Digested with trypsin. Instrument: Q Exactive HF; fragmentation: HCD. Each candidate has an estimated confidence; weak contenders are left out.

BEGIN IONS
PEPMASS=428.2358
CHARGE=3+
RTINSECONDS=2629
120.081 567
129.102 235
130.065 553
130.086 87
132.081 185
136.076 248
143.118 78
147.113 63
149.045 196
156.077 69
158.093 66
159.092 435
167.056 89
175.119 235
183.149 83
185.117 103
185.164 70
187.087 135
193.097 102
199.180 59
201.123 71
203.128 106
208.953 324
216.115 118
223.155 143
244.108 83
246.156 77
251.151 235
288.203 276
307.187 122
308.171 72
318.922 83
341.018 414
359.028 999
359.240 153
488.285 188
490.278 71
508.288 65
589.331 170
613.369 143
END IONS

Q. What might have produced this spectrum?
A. {"HLGLSWTELAR": "99%"}

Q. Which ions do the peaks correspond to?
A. 158.093 (y1-NH3), 159.092 (imm W), 175.119 (y1), 223.155 (a2), 246.156 (y2), 251.151 (b2), 308.171 (b3), 359.240 (y3), 488.285 (y4), 490.278 (b5-H2O), 508.288 (b5), 589.331 (y5)